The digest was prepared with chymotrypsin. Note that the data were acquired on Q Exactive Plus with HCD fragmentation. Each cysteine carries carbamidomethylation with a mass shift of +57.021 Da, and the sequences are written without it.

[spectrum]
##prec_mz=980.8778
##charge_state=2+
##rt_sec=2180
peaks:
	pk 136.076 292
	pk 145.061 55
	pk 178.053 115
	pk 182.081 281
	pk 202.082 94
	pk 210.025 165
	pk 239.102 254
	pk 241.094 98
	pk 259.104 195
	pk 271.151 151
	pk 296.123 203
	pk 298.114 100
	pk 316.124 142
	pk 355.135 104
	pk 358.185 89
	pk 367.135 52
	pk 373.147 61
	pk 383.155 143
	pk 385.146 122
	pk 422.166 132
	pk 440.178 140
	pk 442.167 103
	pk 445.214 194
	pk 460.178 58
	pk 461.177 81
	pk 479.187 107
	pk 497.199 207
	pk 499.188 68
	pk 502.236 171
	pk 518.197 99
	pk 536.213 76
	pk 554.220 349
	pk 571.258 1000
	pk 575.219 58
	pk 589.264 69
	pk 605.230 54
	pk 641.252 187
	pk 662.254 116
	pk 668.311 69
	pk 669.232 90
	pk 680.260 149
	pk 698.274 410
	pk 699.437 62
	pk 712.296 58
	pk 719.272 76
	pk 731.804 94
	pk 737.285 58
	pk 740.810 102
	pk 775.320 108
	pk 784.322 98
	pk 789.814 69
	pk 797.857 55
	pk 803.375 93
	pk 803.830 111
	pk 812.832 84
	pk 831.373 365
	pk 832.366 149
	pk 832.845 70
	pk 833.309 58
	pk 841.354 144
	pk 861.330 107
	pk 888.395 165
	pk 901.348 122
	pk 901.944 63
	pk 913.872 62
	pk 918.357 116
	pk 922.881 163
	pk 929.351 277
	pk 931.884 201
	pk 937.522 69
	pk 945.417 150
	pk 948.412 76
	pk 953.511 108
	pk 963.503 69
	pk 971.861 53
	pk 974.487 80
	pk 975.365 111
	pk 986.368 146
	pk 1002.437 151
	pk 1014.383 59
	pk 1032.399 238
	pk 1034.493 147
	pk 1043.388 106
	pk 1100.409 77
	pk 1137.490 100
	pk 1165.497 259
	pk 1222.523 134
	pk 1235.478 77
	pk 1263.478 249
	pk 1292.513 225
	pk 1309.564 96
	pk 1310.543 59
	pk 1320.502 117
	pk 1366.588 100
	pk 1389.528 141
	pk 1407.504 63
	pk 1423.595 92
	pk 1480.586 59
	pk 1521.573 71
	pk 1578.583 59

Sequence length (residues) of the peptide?
Number of residues: 22.

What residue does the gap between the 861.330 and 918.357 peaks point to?
The step is 57.027; glycine (G) has residue mass 57.021 and matches it.

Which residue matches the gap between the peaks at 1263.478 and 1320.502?
Measured gap 57.024 versus residue mass 57.021: a match to glycine (G).

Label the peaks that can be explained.
y1 = 182.08; y2 = 239.10; y3 = 296.12; y4 = 383.16; y5 = 440.18; y6 = 497.20; y7 = 554.22; y8 = 641.25; y9 = 698.27; y10 = 861.33; y11 = 918.36; y13 = 1032.40; y15 = 1292.51; b3 = 271.15; b4 = 358.19; b5 = 445.21; b6 = 502.24; b7 = 669.23; b9 = 929.35; b10 = 986.37; b11 = 1043.39; b12 = 1100.41; b13 = 1263.48; b14 = 1320.50; b17 = 1521.57; b18 = 1578.58; b19^2 = 833.31; y5-H2O = 422.17; y6-H2O = 479.19; y7-H2O = 536.21; y9-H2O = 680.26; y13-H2O = 1014.38; b7-H3PO4 = 571.26; b8-H3PO4 = 668.31; b9-H3PO4 = 831.37; b10-H3PO4 = 888.40; b11-H3PO4 = 945.42; b12-H3PO4 = 1002.44; b13-H3PO4 = 1165.50; b14-H3PO4 = 1222.52; b15-H3PO4 = 1309.56; b15-H2O = 1389.53; b16-H3PO4 = 1366.59; b17-H3PO4 = 1423.60; b17-H3PO4^2 = 712.30; b18-H3PO4^2 = 740.81; b19-H3PO4^2 = 784.32; b20-H3PO4^2 = 812.83; b21-H3PO4^2 = 841.35; a9 = 901.35; a13 = 1235.48; p-H3PO4^2 = 931.88; p-H2O^2 = 971.86; internal SG = 145.06; internal GSG = 202.08; internal GSGG = 259.10; imm(Y) = 136.08

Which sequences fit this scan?
- GGRSSGS[Phospho]PYGGGYGSGGGSGGY [98%]

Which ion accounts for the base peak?
m/z 571.258 is b7-H3PO4: the first 7 residues (GGRSSGS), charge 1+ after loss of phosphoric acid.